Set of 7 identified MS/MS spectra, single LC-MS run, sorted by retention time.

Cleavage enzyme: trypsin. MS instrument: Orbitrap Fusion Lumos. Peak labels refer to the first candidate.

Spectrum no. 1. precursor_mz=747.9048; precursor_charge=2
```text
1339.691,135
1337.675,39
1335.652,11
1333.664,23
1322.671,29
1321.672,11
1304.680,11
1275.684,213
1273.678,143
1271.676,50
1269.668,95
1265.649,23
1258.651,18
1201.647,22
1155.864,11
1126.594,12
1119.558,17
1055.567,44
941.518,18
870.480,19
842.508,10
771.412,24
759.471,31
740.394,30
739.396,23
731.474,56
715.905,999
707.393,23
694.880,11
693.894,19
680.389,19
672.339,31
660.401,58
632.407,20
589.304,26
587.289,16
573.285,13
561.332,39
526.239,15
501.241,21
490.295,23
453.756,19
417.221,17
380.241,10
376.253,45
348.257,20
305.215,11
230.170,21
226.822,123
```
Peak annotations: 305.215 is cleaved tag, 348.257 is a1, 376.253 is b1, 417.221 is y5, 490.295 is b2, 501.241 is y6-NH3, 561.332 is b3, 589.304 is y7, 632.407 is a4, 660.401 is b4, 672.339 is y8-CH4SO, 715.905 is precursor-CH4SO++, 731.474 is a5, 739.396 is precursor-NH3++, 759.471 is b5, 771.412 is y9-CH4SO, 842.508 is b6-CH4SO, 870.480 is y10-CH4SO, 941.518 is y11-CH4SO, 1055.567 is y12-CH4SO, 1119.558 is y12
Best match: [TMTpro]-ANAVVM[Oxidation]ATGGAGR
How sure: 90%
Alternative assignments: none
Backbone bonds with an ion: 7 of 12
Precursor neutral mass: 1493.795 Da

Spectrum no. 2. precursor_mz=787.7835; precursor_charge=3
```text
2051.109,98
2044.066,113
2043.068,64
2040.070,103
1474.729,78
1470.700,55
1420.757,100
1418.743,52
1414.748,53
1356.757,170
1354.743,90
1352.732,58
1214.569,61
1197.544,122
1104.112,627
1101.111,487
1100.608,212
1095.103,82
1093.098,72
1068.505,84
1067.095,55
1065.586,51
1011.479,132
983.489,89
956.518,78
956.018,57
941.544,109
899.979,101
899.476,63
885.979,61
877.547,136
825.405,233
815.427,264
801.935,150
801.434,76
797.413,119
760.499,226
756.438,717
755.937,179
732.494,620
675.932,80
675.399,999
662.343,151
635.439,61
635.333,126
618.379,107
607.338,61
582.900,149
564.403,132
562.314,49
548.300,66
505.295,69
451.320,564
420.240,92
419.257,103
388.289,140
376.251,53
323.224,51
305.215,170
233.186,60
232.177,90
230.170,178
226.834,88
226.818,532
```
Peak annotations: 305.215 is cleaved tag, 419.257 is b1, 451.320 is y1, 548.300 is b2, 564.403 is y2, 582.900 is y5++, 635.439 is y3, 662.343 is b3, 675.932 is y7++, 732.494 is y4, 797.413 is a4, 815.427 is b8++, 825.405 is b4, 899.476 is b10++, 899.979 is b10++ isotope, 956.018 is b11++, 956.518 is b11++ isotope, 983.489 is a5, 1011.479 is b5, 1068.505 is b6, 1197.544 is b7
Best match: [TMTpro]-NENYWGEK[TMTpro]PAIK[TMTpro]
How sure: 99%
Alternative assignments: none
Backbone bonds with an ion: 11 of 11
Precursor neutral mass: 2360.329 Da

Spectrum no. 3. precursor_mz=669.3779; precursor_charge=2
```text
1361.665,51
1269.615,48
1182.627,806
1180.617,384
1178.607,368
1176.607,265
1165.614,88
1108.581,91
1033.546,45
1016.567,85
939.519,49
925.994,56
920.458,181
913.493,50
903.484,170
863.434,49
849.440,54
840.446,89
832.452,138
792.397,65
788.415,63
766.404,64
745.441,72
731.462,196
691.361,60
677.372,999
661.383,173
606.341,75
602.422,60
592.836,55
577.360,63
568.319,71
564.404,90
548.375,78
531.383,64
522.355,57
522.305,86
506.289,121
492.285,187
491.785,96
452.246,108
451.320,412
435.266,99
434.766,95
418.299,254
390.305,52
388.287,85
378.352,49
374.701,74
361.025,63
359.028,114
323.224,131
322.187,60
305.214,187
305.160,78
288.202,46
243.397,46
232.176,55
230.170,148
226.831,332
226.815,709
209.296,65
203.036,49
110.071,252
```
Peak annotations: 305.160 is y2-NH3, 305.214 is cleaved tag, 322.187 is y2, 390.305 is a1, 418.299 is b1, 435.266 is y3, 661.383 is b4, 677.372 is y6, 792.397 is y7, 832.452 is b6, 863.434 is y8, 903.484 is b7, 920.458 is y9, 1016.567 is b8
Best match: [TMTpro]-LGADGNALFR
How sure: 99%
Alternative assignments: none
Backbone bonds with an ion: 7 of 9
Precursor neutral mass: 1336.741 Da

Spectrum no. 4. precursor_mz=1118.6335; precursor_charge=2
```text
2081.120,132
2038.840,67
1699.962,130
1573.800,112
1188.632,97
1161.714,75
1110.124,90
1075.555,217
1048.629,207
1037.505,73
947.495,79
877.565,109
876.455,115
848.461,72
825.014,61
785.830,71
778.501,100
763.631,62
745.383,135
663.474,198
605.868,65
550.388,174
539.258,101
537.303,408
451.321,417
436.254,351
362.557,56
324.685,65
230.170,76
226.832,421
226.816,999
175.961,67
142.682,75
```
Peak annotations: 436.254 is b1, 451.321 is y1, 537.303 is b2, 539.258 is internal PGGQAQ, 550.388 is y2, 663.474 is y3, 778.501 is y4, 848.461 is a6, 876.455 is b6, 877.565 is y5, 947.495 is b7, 1048.629 is y7, 1075.555 is b8, 1110.124 is precursor-NH3++, 1161.714 is y8, 1188.632 is b9, 1573.800 is b13, 1699.962 is y14
Best match: [TMTpro]-MTPGGQAQIGNVDLVK[TMTpro]
How sure: 99%
Alternative assignments: none
Backbone bonds with an ion: 11 of 15
Precursor neutral mass: 2235.252 Da

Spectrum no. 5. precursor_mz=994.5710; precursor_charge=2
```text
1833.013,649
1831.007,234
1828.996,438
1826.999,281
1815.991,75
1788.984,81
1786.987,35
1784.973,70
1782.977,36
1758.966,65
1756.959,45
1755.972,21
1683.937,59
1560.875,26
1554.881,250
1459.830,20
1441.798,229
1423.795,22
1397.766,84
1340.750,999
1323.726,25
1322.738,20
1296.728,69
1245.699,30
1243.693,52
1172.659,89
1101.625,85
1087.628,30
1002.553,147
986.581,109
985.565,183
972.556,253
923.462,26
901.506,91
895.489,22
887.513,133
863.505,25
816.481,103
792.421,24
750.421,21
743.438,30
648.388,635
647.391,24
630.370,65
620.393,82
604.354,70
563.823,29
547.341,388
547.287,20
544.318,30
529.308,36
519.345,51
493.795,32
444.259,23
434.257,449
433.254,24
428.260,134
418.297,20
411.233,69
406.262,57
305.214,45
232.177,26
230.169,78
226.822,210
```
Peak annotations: 305.214 is cleaved tag, 406.262 is a1, 411.233 is y4-NH3, 428.260 is y4, 434.257 is b1, 519.345 is a2, 529.308 is y5, 547.341 is b2, 620.393 is a3, 648.388 is b3, 743.438 is y7, 816.481 is b5, 887.513 is b6, 901.506 is y9, 985.565 is precursor-H2O++, 986.581 is b7, 1002.553 is y10, 1087.628 is b8, 1101.625 is y11, 1172.659 is y12, 1243.693 is y13, 1245.699 is b10, 1322.738 is y14-H2O, 1323.726 is y14-NH3, 1340.750 is y14, 1423.795 is y15-H2O, 1441.798 is y15, 1459.830 is b12, 1554.881 is y16, 1560.875 is b13
Best match: [TMTpro]-ELTPAAVTGTLTTPVGR
How sure: 99%
Alternative assignments: none
Backbone bonds with an ion: 11 of 16
Precursor neutral mass: 1987.127 Da

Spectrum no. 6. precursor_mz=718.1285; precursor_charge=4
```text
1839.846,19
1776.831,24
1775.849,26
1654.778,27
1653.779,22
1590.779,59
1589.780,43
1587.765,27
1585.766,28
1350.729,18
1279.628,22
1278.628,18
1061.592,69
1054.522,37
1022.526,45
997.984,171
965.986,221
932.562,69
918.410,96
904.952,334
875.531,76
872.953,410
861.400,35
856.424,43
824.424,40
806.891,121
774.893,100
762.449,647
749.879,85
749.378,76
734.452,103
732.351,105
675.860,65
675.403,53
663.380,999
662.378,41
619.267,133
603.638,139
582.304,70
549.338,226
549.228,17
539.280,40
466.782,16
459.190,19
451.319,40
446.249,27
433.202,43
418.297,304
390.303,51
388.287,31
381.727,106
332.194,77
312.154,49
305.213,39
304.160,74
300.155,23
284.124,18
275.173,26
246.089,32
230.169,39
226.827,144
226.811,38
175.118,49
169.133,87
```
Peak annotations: 175.118 is y1, 246.089 is internal MN, 284.124 is internal GEP, 300.155 is internal LGE, 304.160 is y2, 305.213 is cleaved tag, 312.154 is internal PVD, 390.303 is a1, 418.297 is b1, 433.202 is y3, 459.190 is internal PVDM[Oxidation], 549.338 is b2, 603.638 is y13+++, 619.267 is y5, 663.380 is b3, 675.860 is y9++, 732.351 is y6, 734.452 is a4, 749.378 is y10++, 749.879 is y10++ isotope, 762.449 is b4, 774.893 is y11-CH4SO++, 806.891 is y11++, 824.424 is y12-CH4SO++, 856.424 is y12++, 861.400 is y7, 872.953 is y13-CH4SO++, 875.531 is b5, 904.952 is y13++, 918.410 is y8, 965.986 is y15-CH4SO++, 997.984 is y15++, 1022.526 is y16-CH4SO++, 1054.522 is y16++, 1061.592 is b7
Best match: [TMTpro]-IMNVLGEPVDM[Oxidation]K[TMTpro]GEIGEEER
How sure: 99%
Alternative assignments: none
Backbone bonds with an ion: 17 of 19
Precursor neutral mass: 2868.485 Da

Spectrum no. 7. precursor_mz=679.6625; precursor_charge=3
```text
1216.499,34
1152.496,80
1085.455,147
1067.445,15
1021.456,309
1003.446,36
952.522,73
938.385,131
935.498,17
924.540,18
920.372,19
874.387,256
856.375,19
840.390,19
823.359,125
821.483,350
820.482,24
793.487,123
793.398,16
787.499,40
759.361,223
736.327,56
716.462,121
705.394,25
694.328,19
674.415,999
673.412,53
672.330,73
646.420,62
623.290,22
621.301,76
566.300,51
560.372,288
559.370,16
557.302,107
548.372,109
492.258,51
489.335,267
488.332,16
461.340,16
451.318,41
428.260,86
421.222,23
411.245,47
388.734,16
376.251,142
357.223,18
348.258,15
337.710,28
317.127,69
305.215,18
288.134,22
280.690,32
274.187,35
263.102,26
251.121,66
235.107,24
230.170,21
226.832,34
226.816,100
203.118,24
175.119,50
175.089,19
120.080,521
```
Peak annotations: 120.080 is imm F, 175.119 is y1, 235.107 is internal FD-CO, 263.102 is internal FD, 274.187 is y2, 305.215 is cleaved tag, 348.258 is a1, 357.223 is y3-CH4SO, 376.251 is b1, 421.222 is y3, 428.260 is y4-CH4SO, 461.340 is a2, 489.335 is b2, 492.258 is y4, 557.302 is y5-CH4SO, 560.372 is b3, 621.301 is y5, 646.420 is a4, 672.330 is y6-CH4SO, 674.415 is b4, 736.327 is y6, 759.361 is y7-CH4SO, 793.487 is a5, 821.483 is b5, 823.359 is y7, 874.387 is y8-CH4SO, 920.372 is y8-H2O, 935.498 is b6-NH3, 938.385 is y8, 952.522 is b6, 1021.456 is y9-CH4SO, 1067.445 is y9-H2O, 1085.455 is y9, 1152.496 is y10-CH4SO, 1216.499 is y10
Best match: [TMTpro]-ALANFMFDSDEAM[Oxidation]VR
How sure: 99%
Alternative assignments: none
Backbone bonds with an ion: 14 of 14
Precursor neutral mass: 2035.966 Da